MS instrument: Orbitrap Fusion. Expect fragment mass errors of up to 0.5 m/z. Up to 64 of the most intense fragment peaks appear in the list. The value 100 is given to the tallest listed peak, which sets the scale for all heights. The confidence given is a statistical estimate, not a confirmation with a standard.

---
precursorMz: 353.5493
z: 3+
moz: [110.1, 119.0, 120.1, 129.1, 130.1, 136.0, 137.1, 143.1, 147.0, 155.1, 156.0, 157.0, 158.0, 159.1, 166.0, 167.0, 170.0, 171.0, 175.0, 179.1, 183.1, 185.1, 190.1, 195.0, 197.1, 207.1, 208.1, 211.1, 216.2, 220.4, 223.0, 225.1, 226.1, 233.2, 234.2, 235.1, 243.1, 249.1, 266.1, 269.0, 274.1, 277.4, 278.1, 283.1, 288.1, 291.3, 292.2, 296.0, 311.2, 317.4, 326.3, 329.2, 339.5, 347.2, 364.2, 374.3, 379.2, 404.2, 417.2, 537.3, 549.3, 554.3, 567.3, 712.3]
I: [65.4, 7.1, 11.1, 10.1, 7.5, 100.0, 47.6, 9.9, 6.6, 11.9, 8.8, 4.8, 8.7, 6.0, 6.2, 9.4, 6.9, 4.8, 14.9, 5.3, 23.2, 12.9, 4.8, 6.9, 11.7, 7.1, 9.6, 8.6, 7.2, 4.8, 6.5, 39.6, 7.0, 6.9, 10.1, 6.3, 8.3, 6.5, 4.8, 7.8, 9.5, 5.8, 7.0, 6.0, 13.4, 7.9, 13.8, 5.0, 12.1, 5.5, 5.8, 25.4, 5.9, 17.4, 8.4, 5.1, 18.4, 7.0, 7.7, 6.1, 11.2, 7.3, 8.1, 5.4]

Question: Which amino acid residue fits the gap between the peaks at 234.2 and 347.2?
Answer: With a residue mass of 113.1, leucine or isoleucine (L/I) matches the gap of 113.0.

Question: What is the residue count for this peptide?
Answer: It has 9 residues.

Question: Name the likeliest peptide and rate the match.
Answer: K[Label:13C(6)15N(2)]PLYGISHK[Label:13C(6)15N(2)]
Probability: 99%

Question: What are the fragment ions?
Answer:
m/z 136.0: Y immonium
m/z 110.1: H immonium
m/z 329.2: b3-H2O
m/z 379.2: y3
m/z 347.2: b3
m/z 292.2: y2
m/z 155.1: y1
m/z 549.3: y5
m/z 234.2: b2
m/z 274.1: y2-H2O
m/z 567.3: b5
m/z 216.2: b2-H2O
m/z 712.3: y6

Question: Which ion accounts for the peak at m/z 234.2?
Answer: That peak, m/z 234.2, is b2: the first 2 residues (KP), charge 1+.

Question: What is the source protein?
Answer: BEN domain-containing protein 3 (BEND3, Q5T5X7), residues 129 to 137.

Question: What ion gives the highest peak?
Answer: m/z 136.0, ion Y immonium, the immonium ion of tyrosine.